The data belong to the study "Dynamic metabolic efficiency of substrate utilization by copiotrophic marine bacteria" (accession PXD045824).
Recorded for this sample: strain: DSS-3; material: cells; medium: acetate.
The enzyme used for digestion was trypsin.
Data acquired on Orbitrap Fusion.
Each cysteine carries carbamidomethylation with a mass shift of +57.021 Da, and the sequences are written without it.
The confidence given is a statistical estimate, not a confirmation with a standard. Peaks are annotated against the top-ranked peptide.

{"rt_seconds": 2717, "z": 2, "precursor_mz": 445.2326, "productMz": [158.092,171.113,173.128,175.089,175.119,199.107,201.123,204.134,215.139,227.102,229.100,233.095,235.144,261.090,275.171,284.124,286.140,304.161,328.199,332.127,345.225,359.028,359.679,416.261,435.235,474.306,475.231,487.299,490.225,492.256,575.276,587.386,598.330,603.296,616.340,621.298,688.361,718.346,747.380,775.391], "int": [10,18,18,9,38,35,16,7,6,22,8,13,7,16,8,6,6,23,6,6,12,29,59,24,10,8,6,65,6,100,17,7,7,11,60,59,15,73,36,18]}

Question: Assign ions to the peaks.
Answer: 158.092 (y1-NH3), 175.119 (y1), 328.199 (y3-NH3), 332.127 (internal AME), 345.225 (y3), 416.261 (y4), 487.299 (y5), 598.330 (y6-H2O), 616.340 (y6), 747.380 (y7)

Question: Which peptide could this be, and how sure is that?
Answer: AAMEAAGIR
Estimated probability: 0.99
Other possibilities: none in contention
Likely interfering peptide: LSLEGNAGK/2 at m/z 444.74, with 201.123 (b2), 204.134 (y2), 275.171 (y3), 575.276 (y6), 688.361 (y7), 775.391 (y8)